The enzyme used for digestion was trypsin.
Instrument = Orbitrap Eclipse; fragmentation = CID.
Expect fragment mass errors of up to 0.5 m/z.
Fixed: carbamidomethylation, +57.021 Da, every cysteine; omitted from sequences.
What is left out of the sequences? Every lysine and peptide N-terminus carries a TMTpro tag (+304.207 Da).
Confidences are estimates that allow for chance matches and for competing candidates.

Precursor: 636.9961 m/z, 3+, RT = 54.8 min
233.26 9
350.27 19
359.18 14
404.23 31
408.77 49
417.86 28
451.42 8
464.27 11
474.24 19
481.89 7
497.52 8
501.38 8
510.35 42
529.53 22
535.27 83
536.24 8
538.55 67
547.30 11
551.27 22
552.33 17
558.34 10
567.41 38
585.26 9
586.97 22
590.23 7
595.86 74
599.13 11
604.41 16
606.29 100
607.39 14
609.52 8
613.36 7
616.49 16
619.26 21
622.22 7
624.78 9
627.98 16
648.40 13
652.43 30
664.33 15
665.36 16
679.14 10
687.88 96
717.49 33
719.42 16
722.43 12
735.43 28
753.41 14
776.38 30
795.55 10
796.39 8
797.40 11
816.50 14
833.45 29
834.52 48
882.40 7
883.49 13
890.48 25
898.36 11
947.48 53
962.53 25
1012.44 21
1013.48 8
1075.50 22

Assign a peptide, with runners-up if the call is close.
LETSVQGGGGLAMNDR
Probability correct: 99%
Other possibilities: n/a

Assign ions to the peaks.
y3 = 404.23, y10^2+ = 474.24, b6^2+ = 481.89, b7^2+ = 510.35, y4 = 535.27, y4 isotope = 536.24, y11^2+ = 538.55, b2 = 547.30, b9-H2O^2+ = 558.34, b9^2+ = 567.41, b10-H2O^2+ = 586.97, b10^2+ = 595.86, y5 = 606.29, y5 isotope = 607.39, y13-H2O^2+ = 622.22, b3 = 648.40, b11^2+ = 652.43, b12-H2O^2+ = 679.14, b12^2+ = 687.88, y6 = 719.42, b4 = 735.43, b13^2+ = 753.41, y7 = 776.38, b5-H2O = 816.50, y8 = 833.45, b5 = 834.52, y9 = 890.48, y10 = 947.48, b6 = 962.53, y11 = 1075.50

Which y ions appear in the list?
y3, y4, y5, y6, y7, y8, y9, y10 and y11.